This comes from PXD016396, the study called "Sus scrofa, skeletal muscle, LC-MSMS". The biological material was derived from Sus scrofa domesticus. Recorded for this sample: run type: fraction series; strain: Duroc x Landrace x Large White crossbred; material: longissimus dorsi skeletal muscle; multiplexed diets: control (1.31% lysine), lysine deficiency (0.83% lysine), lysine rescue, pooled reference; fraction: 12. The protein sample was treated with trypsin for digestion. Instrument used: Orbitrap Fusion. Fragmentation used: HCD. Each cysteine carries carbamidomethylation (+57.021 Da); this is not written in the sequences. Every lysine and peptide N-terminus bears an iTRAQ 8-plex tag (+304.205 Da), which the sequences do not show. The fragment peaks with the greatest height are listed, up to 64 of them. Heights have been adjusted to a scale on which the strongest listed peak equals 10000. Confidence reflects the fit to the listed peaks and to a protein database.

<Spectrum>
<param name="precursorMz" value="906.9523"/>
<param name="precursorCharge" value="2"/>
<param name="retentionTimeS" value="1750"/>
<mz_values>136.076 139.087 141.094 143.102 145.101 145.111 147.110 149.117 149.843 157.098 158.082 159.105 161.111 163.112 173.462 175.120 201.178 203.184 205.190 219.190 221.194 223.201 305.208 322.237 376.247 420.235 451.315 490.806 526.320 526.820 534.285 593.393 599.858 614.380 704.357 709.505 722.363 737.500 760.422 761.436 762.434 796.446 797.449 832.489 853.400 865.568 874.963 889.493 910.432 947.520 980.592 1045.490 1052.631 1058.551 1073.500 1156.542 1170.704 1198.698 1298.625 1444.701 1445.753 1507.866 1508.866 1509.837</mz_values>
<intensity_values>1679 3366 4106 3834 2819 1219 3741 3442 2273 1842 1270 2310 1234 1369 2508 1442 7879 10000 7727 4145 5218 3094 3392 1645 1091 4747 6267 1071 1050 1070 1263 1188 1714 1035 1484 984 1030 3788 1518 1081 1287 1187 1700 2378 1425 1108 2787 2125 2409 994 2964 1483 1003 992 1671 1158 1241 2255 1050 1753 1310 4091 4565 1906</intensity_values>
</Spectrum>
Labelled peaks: y1 +K at 451.315 | y3 +AA at 593.393 | b1 +D at 420.235 | b2 +N at 534.285 | b4 +ST at 722.363 | b5 +M at 853.400 | b6 +G at 910.432 | b7 +Y at 1073.500 | b4-H2O at 704.357 | a7 at 1045.490 | parent-CH4SO^2 at 874.963 | imm(Y) at 136.076
Candidate peptides:
1. DNSTMGYM(+15.99)AAK [good, 90%]
Mods: oxidation on M8
Elemental formula: C62[13C]14H125N19[15N]2O25S2
Explained intensity: 17%
Backbone bonds with an ion: 8 of 10
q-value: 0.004
Measured neutral mass: 1811.890 Da
Stretches of unproven order: S3-T4